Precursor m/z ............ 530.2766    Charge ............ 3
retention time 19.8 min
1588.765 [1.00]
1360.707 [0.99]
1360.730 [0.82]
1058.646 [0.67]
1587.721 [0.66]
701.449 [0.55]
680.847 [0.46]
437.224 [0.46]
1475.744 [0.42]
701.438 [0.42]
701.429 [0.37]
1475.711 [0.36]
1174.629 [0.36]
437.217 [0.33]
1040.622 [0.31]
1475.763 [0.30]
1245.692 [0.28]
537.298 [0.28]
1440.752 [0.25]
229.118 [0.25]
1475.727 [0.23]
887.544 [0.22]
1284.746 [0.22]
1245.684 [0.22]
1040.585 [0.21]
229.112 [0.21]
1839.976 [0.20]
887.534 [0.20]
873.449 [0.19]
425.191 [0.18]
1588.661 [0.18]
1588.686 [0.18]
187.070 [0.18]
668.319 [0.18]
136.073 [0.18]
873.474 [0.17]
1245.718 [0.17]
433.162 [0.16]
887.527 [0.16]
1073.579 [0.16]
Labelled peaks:
y6 701.43
y7 +W 887.53
y9 +DA 1073.58
y9++ 537.30
y10 +T 1174.63
y11 +A 1245.68
y12 +D 1360.71
y12++ 680.85
y13 +D 1475.71
b2 +LD 229.12
Top hit: LDDATDAWGIKVER
Probability: 0.99
Chemical formula: C69H109N19O24
Precursor mass error: +11.7 ppm
Matched intensity: 27%
Cleavages seen: 7 of 13
Protein: Stomatin (STOM, P27105)

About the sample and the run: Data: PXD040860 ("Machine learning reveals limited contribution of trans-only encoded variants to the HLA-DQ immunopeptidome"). Sample source (organism): Homo sapiens. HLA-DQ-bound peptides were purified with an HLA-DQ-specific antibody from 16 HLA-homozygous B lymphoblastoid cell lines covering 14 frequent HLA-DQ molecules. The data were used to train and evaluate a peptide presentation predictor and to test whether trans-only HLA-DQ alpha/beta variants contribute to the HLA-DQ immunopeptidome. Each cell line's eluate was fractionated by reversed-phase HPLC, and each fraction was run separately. Experimental condition: run type: fraction series; strain: IHW09075; material: HLA-homozygous B lymphoblastoid cells; medium: RPMI with 15% fetal bovine serum and sodium pyruvate; extract: HLA-DQ-bound peptides (SPVL3 antibody affinity eluate); fraction: RP-HPLC fraction 20. The peptides were not produced by a protease digestion step. The mass spectrometer used for acquisition was TripleTOF 5600.